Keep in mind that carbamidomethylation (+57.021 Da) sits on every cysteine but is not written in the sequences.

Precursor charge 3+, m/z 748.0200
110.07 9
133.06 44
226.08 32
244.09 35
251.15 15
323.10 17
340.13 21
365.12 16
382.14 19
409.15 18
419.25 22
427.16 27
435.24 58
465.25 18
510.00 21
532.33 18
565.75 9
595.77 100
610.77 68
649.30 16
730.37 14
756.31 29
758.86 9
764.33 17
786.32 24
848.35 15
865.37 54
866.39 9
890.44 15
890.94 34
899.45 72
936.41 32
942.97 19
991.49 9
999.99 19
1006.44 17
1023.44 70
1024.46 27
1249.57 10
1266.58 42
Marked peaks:
133.06: y1
649.30: y6
764.33: y7
865.37: y8
936.41: y9
1023.44: y10
1266.58: y13
758.86: y15^2+
899.45: y18^2+
942.97: y19^2+
999.99: y20^2+
244.09: b2
848.35: y8-NH3
890.44: y18-H2O^2+
890.94: y18-NH3^2+
991.49: y20-NH3^2+
226.08: b2-H2O
340.13: b3-H2O
427.16: b4-H2O
251.15: int LH
419.25: int PALH
110.07: imm(H)
Peptide matches:
- ENNSPALHIGSVSATDRDSGTN (prob. 0.99)
Modifications: none; Molecular formula: C89H144N30O38; Share of listed intensity explained: 56%; Cleavages seen: 11 of 21; Precursor neutral mass: 2241.038 Da

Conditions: The biological material was derived from Homo sapiens. Dissociation method: HCD.